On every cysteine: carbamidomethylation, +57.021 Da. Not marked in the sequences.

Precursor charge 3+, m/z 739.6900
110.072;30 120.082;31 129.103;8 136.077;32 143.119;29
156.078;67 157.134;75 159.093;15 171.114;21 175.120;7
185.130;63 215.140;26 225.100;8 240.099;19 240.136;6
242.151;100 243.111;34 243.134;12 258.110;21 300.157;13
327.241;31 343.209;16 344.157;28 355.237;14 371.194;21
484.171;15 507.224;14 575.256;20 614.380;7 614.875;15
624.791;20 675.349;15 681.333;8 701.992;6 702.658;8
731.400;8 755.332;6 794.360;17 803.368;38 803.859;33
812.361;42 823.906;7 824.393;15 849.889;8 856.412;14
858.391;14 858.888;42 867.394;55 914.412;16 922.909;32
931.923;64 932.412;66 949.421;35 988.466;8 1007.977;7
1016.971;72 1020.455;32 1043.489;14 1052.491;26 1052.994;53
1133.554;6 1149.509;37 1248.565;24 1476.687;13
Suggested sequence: IAGLEQEDLVEAHGTFYTSH
ID confidence: 0.99
Modifications: none; Intensity explained: 84%; Bonds covered: 18 of 19; Protein: NAD-dependent protein deacetylase sirtuin-2 (SIRT2, Q8IXJ6); Neutral mass: 2216.048 Da
Ion assignments: 110.072: imm(H) | 120.082: imm(F) | 136.077: imm(Y) | 143.119: internal GL-CO | 156.078: y1 | 157.134: a2 | 171.114: internal GL | 185.130: b2 | 215.140: internal LE-CO | 225.100: y2-H2O | 240.099: internal EQ-H2O | 242.151: b3 | 243.111: y2 | 243.134: internal LE | 258.110: internal EQ | 300.157: internal GLE | 327.241: a4 | 344.157: y3 | 355.237: b4 | 371.194: internal LEQ | 507.224: y4 | 575.256: y10++ | 624.791: y11++ | 681.333: y12++ | 701.992: y19+++ | 755.332: y6 | 794.360: y7-H2O | 803.368: y14++ | 812.361: y7 | 856.412: b8 | 858.391: y15-H2O++ | 858.888: y15-NH3++ | 867.394: y15++ | 922.909: y16-H2O++ | 931.923: y16++ | 949.421: y8 | 988.466: y17++ | 1007.977: y18-H2O++ | 1016.971: y18++ | 1020.455: y9 | 1043.489: y19-H2O++ | 1052.491: y19++ | 1052.994: y19++ M+1 | 1149.509: y10 | 1248.565: y11 | 1476.687: y13

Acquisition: The sample is from Homo sapiens. Fragmentation used: HCD.